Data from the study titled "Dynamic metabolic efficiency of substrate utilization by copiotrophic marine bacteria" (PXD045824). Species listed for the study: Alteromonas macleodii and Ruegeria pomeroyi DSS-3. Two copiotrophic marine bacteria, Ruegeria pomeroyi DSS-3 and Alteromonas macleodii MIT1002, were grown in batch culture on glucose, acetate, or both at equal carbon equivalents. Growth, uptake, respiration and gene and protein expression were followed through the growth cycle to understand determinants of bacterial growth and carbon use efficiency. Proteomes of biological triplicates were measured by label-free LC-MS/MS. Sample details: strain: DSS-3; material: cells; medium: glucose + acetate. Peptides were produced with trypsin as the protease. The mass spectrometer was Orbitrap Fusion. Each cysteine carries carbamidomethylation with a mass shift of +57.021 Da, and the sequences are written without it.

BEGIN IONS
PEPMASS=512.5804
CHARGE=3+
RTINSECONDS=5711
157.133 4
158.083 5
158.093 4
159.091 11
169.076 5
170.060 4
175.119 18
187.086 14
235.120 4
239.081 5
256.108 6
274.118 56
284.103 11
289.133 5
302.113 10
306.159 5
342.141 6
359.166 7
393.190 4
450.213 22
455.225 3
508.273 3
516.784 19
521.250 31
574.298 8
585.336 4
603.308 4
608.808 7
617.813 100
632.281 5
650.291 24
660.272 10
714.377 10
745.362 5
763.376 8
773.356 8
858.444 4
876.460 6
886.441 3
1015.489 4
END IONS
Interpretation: DWSDRLLEAGSMR - very strong, 99%
Modifications: none
Chemical formula: C64H102N20O22S
Monoisotopic mass: 1534.7198 Da
Precursor error: -0.3 ppm
Cleavages seen: 11 of 12
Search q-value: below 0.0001
Order not fixed by the main ion series: D1-W2
Annotation:
175.12: y1
306.16: y2
393.19: y3
450.21: y4
521.25: y5
650.29: y6
763.38: y7
876.46: y8
516.78: y9²⁺
574.30: y10²⁺
617.81: y11²⁺
302.11: b2
660.27: b5
773.36: b6
886.44: b7
1015.49: b8
158.09: y1-NH3
289.13: y2-NH3
632.28: y6-H2O
745.36: y7-H2O
858.44: y8-H2O
508.27: y9-NH3²⁺
608.81: y11-H2O²⁺
284.10: b2-H2O
274.12: a2
359.17: int. SDR
159.09: imm(W)